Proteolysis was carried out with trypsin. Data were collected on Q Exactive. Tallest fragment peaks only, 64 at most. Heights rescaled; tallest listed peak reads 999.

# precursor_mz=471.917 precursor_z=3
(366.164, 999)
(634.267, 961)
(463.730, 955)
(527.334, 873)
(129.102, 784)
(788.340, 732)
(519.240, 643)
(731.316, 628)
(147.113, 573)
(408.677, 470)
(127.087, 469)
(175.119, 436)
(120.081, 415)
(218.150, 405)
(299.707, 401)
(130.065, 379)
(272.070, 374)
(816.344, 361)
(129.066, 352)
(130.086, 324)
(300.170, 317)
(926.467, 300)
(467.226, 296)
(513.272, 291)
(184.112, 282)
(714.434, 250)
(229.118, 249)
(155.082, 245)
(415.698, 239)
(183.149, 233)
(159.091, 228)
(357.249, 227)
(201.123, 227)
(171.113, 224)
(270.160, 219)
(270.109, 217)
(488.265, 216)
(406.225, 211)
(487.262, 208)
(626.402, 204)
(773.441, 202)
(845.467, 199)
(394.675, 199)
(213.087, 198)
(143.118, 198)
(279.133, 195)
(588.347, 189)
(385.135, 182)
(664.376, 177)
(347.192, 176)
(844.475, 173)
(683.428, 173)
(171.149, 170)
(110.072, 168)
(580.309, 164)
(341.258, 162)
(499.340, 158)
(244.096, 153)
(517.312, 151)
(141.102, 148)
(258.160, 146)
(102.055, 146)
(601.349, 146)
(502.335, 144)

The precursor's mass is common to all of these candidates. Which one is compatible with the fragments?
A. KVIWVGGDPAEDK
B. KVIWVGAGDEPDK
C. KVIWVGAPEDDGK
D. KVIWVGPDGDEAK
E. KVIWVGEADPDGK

Answer D: KVIWVGPDGDEAK.

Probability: 99%
Explained peaks: imm. E at 102.055 | y1-H2O at 129.102 | y1-NH3 at 130.086 | y1 at 147.113 | imm. W at 159.091 | y2-NH3 at 201.123 | y2 at 218.150 | int(GPD) at 270.109 | b3 at 341.258 | y3 at 347.192 | y7 2+ at 366.164 | int(PDGD) at 385.135 | y8 2+ at 394.675 | a4 at 499.340 | y5 at 519.240 | b4 at 527.334 | b5 at 626.402 | y6 at 634.267 | b6 at 683.428 | y7 at 731.316 | y8 at 788.340